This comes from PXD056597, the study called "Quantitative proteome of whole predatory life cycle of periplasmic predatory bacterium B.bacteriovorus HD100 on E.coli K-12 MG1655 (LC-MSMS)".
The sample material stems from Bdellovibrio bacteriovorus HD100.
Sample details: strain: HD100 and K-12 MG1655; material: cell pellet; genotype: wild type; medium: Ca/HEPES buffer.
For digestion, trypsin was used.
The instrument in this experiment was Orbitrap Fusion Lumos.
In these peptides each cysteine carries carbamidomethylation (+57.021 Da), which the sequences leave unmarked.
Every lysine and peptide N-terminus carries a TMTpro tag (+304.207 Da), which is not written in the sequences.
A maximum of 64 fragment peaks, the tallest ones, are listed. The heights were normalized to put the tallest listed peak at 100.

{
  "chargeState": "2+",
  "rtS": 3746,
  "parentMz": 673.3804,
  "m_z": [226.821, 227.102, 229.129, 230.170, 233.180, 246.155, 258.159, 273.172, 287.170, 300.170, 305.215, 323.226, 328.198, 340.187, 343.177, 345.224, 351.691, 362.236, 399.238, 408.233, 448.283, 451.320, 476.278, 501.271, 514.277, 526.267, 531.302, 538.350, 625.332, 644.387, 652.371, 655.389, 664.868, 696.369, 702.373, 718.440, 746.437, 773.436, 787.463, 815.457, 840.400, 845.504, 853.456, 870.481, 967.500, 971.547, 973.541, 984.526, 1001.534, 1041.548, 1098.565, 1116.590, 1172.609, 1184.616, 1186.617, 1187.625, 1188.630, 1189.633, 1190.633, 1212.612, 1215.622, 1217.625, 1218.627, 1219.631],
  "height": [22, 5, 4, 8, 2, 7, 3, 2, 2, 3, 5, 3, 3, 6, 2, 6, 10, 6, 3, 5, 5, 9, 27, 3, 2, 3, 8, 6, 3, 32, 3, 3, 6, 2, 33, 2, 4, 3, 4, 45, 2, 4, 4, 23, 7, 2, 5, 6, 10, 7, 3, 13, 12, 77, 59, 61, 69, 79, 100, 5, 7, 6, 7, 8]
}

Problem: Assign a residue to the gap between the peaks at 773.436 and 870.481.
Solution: The spacing comes out at 97.045. That corresponds to proline (P), residue mass 97.053.

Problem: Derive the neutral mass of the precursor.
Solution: 1344.746 Da, which is the difference m/z − 1.00728 multiplied by 2.

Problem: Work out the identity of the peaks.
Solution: y_2 = 246.16, y_3 = 345.22, y_4 = 531.30, y_5 = 644.39, y_6 = 773.44, y_7 = 870.48, y_8 = 984.53, b_1 = 362.24, b_2 = 476.28, b_4 = 702.37, b_5 = 815.46, b_6 = 1001.53, y_2-17 = 229.13, y_3-17 = 328.20, y_4-17 = 514.28, y_7-17 = 853.46, y_8-17 = 967.50, a_2 = 448.28, a_5 = 787.46, a_6 = 973.54, precursor-17^2+ = 664.87, PEL internal = 340.19, LWV internal = 399.24, PELW internal = 526.27, PELWV internal = 625.33, PELWVA internal = 696.37, whole tag = 305.22

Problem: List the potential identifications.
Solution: GNPELWVAR (confidence 99%)

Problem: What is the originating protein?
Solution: Large ribosomal subunit protein uL16 (rplP, Q6MJ21), residues 88 to 96.

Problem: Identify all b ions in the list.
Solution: b1, b2, b4, b5 and b6.

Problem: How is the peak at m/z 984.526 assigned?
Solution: m/z 984.526 corresponds to y_8, i.e. the last 8 residues (NPELWVAR), charge 1+.

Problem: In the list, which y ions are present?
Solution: y2, y3, y4, y5, y6, y7 and y8.